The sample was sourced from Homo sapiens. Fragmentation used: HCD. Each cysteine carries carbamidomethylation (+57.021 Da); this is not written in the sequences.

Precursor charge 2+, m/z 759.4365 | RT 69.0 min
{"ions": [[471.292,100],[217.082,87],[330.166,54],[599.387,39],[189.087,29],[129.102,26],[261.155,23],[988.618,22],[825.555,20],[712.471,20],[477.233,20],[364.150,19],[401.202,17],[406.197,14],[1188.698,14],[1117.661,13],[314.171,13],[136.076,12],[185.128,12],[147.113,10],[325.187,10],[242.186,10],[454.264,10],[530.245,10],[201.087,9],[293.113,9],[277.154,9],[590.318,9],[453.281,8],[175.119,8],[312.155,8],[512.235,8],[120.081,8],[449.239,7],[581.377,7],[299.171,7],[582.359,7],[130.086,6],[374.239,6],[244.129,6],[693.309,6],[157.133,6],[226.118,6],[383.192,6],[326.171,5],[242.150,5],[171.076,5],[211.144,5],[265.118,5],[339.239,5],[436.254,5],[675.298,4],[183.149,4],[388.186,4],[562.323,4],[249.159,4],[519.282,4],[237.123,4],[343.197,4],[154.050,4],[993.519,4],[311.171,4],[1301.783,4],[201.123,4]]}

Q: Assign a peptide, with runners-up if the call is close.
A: SELAEYLIKPLNK (confidence 0.99)

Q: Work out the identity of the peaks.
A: 129.102 -> y1-H2O, 130.086 -> y1-NH3, 136.076 -> immonium Y, 147.113 -> y1, 157.133 -> int(LA-CO), 183.149 -> int(PL-CO), 185.128 -> int(LA), 189.087 -> a2, 201.087 -> int(AE), 211.144 -> int(PL), 217.082 -> b2, 242.186 -> int(IK), 244.129 -> y2-NH3, 249.159 -> int(YL-CO), 261.155 -> y2, 265.118 -> int(EY-CO), 277.154 -> int(YL), 293.113 -> int(EY), 312.155 -> b3-H2O, 314.171 -> int(ELA), 325.187 -> int(PLN), 330.166 -> b3, 339.239 -> int(IKP), 364.150 -> int(AEY), 374.239 -> y3, 383.192 -> b4-H2O, 388.186 -> int(EYL-H2O), 401.202 -> b4, 406.197 -> int(EYL), 453.281 -> y4-H2O, 454.264 -> y4-NH3, 471.292 -> y4, 477.233 -> int(LAEY), 512.235 -> b5-H2O, 519.282 -> int(EYLI), 530.245 -> b5, 582.359 -> y5-NH3, 599.387 -> y5, 675.298 -> b6-H2O, 693.309 -> b6, 712.471 -> y6, 825.555 -> y7, 988.618 -> y8, 1117.661 -> y9, 1188.698 -> y10, 1301.783 -> y11

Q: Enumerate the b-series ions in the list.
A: b2, b3, b4, b5 and b6.

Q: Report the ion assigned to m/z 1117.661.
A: That's y9 at m/z 1117.661, in other words the last 9 residues (EYLIKPLNK), charge 1+.

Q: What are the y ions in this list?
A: y1, y2, y3, y4, y5, y6, y7, y8, y9, y10 and y11.

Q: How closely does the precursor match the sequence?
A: The mass error is +5.5 ppm, as the calculated m/z is 759.4323.